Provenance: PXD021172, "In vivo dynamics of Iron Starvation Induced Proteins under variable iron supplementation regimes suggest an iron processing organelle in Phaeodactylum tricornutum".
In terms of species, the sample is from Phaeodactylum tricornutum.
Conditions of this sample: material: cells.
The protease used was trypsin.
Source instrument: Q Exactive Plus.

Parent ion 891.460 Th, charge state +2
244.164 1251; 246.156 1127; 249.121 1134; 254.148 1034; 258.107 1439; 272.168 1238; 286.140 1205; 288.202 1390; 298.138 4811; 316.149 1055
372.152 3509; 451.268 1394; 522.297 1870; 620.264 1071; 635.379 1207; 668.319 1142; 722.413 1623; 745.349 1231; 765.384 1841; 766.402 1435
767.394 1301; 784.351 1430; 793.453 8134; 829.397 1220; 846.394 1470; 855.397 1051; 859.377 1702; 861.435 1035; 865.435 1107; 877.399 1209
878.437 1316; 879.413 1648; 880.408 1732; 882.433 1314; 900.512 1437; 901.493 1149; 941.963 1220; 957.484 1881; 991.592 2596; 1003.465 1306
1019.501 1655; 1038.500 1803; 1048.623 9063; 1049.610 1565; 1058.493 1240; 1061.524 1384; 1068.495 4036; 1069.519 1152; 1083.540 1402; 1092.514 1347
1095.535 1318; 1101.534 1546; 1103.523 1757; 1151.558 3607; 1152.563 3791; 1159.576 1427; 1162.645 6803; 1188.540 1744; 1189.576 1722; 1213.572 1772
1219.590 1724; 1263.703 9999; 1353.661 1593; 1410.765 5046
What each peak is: {"288.202": "y2", "372.152": "b4", "451.268": "y3", "522.297": "y4", "620.264": "b6", "635.379": "y5", "722.413": "y6", "793.453": "y7", "991.592": "y9", "1048.623": "y10", "1162.645": "y11", "1263.703": "y12", "1410.765": "y13"}
Proposed sequence: GGQEFTNGVVASLAYLR - 99%
Molecular formula: C79H124N22O25; Theoretical neutral mass: 1780.9108 Da; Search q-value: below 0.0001; Organism: Phaeodactylum tricornutum; Order not fixed by the main ion series: G1-E4, L16-R17